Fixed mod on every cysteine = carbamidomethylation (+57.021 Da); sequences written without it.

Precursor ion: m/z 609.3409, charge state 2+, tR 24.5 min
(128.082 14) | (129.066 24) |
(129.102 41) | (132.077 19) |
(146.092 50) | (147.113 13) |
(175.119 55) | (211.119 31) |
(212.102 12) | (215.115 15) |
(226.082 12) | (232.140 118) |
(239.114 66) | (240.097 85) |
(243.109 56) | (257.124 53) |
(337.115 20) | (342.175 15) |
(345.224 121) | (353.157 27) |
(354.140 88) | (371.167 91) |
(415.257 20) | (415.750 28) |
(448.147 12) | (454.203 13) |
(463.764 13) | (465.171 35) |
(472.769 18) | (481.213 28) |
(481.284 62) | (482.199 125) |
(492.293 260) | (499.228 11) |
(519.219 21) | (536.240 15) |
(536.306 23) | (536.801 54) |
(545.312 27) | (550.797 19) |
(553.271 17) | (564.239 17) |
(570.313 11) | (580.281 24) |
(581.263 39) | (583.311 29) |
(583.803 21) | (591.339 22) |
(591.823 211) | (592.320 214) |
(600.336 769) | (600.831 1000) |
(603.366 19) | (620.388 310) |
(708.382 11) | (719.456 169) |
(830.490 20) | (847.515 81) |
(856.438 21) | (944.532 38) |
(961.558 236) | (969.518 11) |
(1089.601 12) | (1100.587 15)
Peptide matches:
- QQNQVKFLGR (prob. 0.99)
Elemental formula: C53H88N18O15
Calculated monoisotopic mass: 1216.6677 Da
Mass error: -0.3 ppm
Bonds covered: 9 of 9
Order not fixed by the main ion series: none
Fragment annotation:
| m/z | ion |
|---|---|
| 175.119 | y1 |
| 215.115 | y2-NH3 |
| 232.140 | y2 |
| 239.114 | b2-H2O |
| 240.097 | b2-NH3 |
| 243.109 | int(QN) |
| 257.124 | b2 |
| 342.175 | int(NQV) |
| 345.224 | y3 |
| 353.157 | b3-H2O |
| 354.140 | b3-NH3 |
| 371.167 | b3 |
| 415.750 | y7-NH3^2+ |
| 472.769 | y8-NH3^2+ |
| 481.213 | b4-H2O |
| 481.284 | y8^2+ |
| 482.199 | b4-NH3 |
| 492.293 | y4 |
| 499.228 | b4 |
| 536.801 | y9-NH3^2+ |
| 545.312 | y9^2+ |
| 580.281 | b5-H2O |
| 581.263 | b5-NH3 |
| 600.336 | p-H2O^2+ |
| 600.831 | p-NH3^2+ |
| 603.366 | y5-NH3 |
| 620.388 | y5 |
| 708.382 | b6-H2O |
| 719.456 | y6 |
| 830.490 | y7-NH3 |
| 847.515 | y7 |
| 856.438 | b7-NH3 |
| 944.532 | y8-NH3 |
| 961.558 | y8 |
| 969.518 | b8-NH3 |

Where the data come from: Recorded for this sample: run type: standard. Acquired with HCD fragmentation. The peptides are synthetic standards.